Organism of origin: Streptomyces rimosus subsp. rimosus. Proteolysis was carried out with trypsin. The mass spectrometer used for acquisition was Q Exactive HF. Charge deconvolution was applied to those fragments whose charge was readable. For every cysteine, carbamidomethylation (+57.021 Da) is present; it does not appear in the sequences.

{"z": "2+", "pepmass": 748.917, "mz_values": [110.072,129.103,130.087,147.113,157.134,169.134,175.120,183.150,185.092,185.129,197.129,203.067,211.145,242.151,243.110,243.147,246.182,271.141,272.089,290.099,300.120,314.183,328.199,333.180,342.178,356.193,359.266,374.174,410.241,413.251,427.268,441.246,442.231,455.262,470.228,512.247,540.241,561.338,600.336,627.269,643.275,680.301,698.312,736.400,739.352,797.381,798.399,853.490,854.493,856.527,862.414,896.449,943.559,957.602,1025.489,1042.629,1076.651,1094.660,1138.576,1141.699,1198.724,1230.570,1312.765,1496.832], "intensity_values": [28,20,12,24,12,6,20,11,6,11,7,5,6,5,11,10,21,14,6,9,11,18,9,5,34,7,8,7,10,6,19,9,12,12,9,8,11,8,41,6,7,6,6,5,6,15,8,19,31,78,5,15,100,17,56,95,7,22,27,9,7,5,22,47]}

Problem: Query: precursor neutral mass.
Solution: Multiplying (m/z − 1.00728) by 2 gives a neutral mass of 1495.819 Da.

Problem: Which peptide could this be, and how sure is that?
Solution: SDSLHSAVVEIIVK (prob. 0.99)

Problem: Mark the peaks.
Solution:
m/z 110.072: imm. H
m/z 129.103: y1-18
m/z 130.087: y1-17
m/z 147.113: y1
m/z 203.067: b2
m/z 246.182: y2
m/z 272.089: b3-18
m/z 290.099: b3
m/z 359.266: y3
m/z 512.247: a5
m/z 540.241: b5
m/z 627.269: b6
m/z 680.301: b7-18
m/z 698.312: b7
m/z 797.381: b8
m/z 896.449: b9
m/z 957.602: y9
m/z 1025.489: b10
m/z 1076.651: y10-18
m/z 1094.660: y10
m/z 1138.576: b11
m/z 1496.832: parent

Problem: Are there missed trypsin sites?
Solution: Count: 0.

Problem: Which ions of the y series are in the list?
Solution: y1, y2, y3, y9 and y10.